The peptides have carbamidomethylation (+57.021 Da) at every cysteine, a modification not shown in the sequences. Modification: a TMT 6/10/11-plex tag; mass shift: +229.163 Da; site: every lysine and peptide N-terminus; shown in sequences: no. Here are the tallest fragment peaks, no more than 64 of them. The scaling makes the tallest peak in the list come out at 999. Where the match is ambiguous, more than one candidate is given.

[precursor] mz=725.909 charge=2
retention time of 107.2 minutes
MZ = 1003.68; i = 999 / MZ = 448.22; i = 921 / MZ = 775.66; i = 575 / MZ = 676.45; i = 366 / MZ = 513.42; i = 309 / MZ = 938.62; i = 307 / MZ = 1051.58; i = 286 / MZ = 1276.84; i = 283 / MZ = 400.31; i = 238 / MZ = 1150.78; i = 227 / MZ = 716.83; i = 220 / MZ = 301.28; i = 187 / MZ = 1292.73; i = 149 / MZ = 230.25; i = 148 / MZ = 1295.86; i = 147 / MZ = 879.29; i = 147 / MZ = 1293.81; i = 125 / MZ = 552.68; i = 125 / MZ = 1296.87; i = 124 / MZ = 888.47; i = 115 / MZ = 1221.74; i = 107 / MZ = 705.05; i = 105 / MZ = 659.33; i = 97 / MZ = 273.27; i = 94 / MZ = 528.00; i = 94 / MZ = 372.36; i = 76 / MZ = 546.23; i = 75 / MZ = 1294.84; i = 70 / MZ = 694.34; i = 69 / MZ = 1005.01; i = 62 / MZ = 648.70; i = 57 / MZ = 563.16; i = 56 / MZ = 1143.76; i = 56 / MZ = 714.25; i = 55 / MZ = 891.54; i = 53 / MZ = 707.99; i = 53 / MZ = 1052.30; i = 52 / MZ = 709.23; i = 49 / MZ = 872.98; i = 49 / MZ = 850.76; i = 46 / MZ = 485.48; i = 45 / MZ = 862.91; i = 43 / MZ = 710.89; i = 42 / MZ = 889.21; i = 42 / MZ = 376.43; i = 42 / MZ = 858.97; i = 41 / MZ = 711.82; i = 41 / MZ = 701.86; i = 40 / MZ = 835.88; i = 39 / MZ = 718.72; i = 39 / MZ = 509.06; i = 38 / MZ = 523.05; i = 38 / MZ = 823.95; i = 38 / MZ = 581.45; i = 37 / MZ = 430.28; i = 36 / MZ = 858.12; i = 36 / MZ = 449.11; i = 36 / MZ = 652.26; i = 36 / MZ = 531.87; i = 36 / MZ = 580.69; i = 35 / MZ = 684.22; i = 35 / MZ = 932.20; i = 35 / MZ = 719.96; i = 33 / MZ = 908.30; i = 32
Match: AVIYVIDSADR
Certainty: confident, 99%
Molecular formula: C62[13C]4H108N15[15N]O20
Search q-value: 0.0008
From protein: ADP-ribosylation factor 1 (PAPYR_8108, A0ABQ8UBF6)
Protein's organism: Paratrimastix pyriformis
Specificity: one end was not made by the enzyme
Residues the ladder does not order: Y4-I6, S8-D10
Peak labels: 273.27 = a1 or y2-NH3 | 301.28 = b1 | 372.36 = a2 | 400.31 = b2 | 430.28 = y4-H2O | 448.22 = y4 | 449.11 = y4 13C | 485.48 = a3 | 513.42 = b3 | 546.23 = y5-NH3 | 659.33 = y6-NH3 | 676.45 = y6 or b4 | 716.83 = prec-H2O++ | 775.66 = y7 or b5 | 888.47 = b6 | 938.62 = y8 | 1003.68 = b7 | 1051.58 = y9 | 1143.76 = b9-H2O | 1150.78 = y10 | 1276.84 = b10

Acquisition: Source organism: Paratrimastix pyriformis. Experimental condition: material: cells; tmt channels: differential centrifugation subcellular fractions (LOPIT). Enzymatic digestion was performed using trypsin. Acquired on Orbitrap Fusion with CID. The fragment scans are low resolution (about ±0.5 m/z).